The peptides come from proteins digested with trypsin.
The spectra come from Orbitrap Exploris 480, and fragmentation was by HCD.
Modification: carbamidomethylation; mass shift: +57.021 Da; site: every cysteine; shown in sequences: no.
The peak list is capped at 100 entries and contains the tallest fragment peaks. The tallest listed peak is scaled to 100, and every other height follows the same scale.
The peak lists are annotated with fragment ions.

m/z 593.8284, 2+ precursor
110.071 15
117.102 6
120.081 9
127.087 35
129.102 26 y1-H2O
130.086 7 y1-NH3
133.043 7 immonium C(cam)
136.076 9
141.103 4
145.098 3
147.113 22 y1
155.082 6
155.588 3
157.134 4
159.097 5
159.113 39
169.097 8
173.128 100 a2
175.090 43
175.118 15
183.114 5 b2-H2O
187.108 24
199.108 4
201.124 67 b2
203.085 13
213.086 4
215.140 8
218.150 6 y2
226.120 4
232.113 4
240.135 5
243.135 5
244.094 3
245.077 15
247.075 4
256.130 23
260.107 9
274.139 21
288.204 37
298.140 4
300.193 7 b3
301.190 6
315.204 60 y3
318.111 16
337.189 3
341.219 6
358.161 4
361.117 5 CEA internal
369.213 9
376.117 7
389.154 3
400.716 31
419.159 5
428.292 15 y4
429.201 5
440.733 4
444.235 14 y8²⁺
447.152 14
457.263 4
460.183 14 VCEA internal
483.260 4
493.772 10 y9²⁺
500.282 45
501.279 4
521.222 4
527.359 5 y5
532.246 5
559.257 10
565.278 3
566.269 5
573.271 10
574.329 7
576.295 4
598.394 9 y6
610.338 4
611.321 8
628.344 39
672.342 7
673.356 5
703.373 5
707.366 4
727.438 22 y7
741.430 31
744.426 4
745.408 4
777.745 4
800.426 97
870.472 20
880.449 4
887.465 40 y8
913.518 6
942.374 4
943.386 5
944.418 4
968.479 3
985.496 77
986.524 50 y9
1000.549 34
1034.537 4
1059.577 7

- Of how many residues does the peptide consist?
  11 residues.

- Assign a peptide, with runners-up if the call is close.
  * TVVCEAVIPAK (0.99)
Probable co-eluting peptide: AMDEIQPDLR (2+), giving y1 175.118, b2 203.085, y2 288.204, b3 318.111, b4 447.152, y4 500.282, y5 628.344, y6 741.430, y7 870.472, y8 985.496